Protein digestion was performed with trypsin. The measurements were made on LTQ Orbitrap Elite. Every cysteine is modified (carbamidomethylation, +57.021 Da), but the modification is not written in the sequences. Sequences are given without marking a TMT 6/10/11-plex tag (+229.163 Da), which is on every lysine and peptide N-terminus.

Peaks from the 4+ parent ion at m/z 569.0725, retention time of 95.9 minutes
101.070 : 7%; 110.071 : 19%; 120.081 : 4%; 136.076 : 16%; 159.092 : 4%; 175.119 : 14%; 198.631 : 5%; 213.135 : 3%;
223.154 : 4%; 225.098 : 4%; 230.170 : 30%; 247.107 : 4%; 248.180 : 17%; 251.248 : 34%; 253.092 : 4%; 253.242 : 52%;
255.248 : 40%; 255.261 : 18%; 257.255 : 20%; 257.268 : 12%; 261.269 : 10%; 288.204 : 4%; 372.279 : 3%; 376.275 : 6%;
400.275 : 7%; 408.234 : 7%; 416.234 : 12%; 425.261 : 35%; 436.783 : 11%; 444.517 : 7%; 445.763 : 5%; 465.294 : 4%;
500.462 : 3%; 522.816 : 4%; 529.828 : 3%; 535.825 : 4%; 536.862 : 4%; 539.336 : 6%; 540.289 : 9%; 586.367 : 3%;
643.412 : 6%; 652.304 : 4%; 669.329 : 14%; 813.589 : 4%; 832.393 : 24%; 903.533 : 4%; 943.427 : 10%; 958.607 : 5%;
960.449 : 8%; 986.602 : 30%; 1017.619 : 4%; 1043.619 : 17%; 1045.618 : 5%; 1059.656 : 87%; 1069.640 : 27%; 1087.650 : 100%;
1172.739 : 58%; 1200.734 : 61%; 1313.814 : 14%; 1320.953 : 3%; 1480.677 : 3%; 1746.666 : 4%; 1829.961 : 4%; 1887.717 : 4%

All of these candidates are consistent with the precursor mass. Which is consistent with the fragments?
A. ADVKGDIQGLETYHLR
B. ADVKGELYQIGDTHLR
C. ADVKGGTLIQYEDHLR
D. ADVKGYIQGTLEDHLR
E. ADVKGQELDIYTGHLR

C: ADVKGGTLIQYEDHLR.

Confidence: 0.99
What each peak is:
m/z 101.07: imm Q
m/z 110.07: imm H
m/z 136.08: imm Y
m/z 175.12: y1
m/z 213.14: y3^2
m/z 225.10: DH-CO internal
m/z 230.17: tag ion
m/z 253.09: DH internal
m/z 288.20: y2
m/z 408.23: y3-NH3
m/z 416.23: b2
m/z 425.26: y3
m/z 436.78: b4^2
m/z 465.29: b5^2
m/z 540.29: y4
m/z 652.30: y5-NH3
m/z 669.33: y5
m/z 832.39: y6
m/z 943.43: y7-NH3
m/z 958.61: a6
m/z 960.45: y7
m/z 986.60: b6
m/z 1059.66: a7
m/z 1069.64: b7-H2O
m/z 1087.65: b7
m/z 1172.74: a8
m/z 1200.73: b8
m/z 1313.81: b9